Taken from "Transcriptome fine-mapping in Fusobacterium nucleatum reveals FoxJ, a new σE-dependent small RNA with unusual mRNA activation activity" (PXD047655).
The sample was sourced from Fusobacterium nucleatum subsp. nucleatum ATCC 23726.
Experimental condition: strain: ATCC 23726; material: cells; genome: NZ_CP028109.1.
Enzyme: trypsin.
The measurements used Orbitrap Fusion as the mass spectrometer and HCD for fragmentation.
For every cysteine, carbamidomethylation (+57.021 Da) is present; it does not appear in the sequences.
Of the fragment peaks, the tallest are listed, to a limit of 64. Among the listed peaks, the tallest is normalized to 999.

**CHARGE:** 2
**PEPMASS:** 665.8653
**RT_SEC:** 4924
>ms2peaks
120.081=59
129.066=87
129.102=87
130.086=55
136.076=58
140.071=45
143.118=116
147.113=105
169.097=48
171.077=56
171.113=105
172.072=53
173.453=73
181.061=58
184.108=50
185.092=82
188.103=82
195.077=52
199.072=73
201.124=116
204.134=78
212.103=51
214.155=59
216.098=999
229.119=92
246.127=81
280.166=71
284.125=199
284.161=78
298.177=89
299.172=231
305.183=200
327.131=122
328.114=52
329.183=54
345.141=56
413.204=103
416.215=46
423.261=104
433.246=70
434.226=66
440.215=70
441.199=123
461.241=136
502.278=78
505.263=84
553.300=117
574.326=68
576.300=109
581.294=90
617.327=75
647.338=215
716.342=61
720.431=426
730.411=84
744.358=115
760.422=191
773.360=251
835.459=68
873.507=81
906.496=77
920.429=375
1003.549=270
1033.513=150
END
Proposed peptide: QTDLLIAAAETGK
Probability: 99%
Other possibilities: none
Molecular formula: C57H99N15O21 | Error: +1.5 ppm | Explained intensity: 25% | Bond coverage: 10 of 12 | Source protein: 2-dehydro-3-deoxyphosphooctonate aldolase (kdsA, Q8RE91) | Protein's organism: Fusobacterium nucleatum | Precursor neutral mass: 1329.716 Da
Fragment ions:
147.113: y1
204.134: y2
305.183: y3
434.226: y4
505.263: y5
576.300: y6
647.338: y7
760.422: y8
873.507: y9
345.141: b3
129.102: y1-18
130.086: y1-17
416.215: y4-18
212.103: b2-18
327.131: b3-18
328.114: b3-17
440.215: b4-18
441.199: b4-17
553.300: b5-18
Looks chimeric with: TNLPADPSIYIK, charge 2, m/z 666.37; its peaks: b2 216.098, b3 329.183, y3 423.261, y6 720.431, y7 835.459, y8 906.496, y9 1003.549